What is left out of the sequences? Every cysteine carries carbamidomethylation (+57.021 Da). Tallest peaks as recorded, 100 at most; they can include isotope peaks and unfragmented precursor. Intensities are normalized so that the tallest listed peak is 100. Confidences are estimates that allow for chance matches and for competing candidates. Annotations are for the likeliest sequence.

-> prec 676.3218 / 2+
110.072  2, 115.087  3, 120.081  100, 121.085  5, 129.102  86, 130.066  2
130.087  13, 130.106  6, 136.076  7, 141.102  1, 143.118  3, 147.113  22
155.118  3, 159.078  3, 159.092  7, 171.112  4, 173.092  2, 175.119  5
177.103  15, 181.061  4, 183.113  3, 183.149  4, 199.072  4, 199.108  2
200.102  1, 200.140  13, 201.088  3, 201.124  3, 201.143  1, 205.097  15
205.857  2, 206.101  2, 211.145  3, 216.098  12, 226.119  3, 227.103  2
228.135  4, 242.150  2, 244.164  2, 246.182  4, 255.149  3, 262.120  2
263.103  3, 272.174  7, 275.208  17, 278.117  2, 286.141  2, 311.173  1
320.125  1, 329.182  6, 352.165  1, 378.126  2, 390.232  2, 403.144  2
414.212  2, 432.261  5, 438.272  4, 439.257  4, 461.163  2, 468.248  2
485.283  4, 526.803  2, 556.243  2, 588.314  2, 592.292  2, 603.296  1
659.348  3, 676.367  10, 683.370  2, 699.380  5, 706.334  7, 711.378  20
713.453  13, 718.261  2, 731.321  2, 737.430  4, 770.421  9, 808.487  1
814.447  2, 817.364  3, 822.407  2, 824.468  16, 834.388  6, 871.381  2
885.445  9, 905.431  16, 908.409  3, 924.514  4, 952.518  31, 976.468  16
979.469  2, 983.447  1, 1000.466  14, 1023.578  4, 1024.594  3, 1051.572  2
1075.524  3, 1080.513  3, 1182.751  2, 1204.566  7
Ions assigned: 120.081 immonium F, 129.102 y_1-H2O, 147.113 y_1, 275.208 y_2, 177.103 a_2, 205.097 b_2, 1000.466 y_8, 130.087 y_1-NH3, 885.445 y_7, 770.421 y_6, 136.076 immonium Y, 1204.566 y_10, 130.106 y_1-H2O M+1, 121.085 immonium F M+1, 699.380 y_5, 438.272 y_3, 206.101 b_2 M+1, 378.126 int FDD, 352.165 b_3, 983.447 y_8-NH3, 320.125 int GFD
ID: FGFDDAFNYKK 99%
Modified residues: none | Chemical formula: C65H86N14O18 | Share of listed intensity explained: 49% | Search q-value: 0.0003 | Observed mass: 1350.629 Da | Stretches of unproven order: F7-N8

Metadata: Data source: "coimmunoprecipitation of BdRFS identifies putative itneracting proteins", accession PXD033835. The sample analysed here came from Brachypodium distachyon. Sample details: material: leaf; health: healthy; extract: co-immunoprecipitation eluate, in-gel trypsin digest. The digesting enzyme was trypsin. What were the spectra measured on? Q Exactive HF. Multiply charged fragments may be listed at their singly charged m/z, since the data were charge-deconvoluted.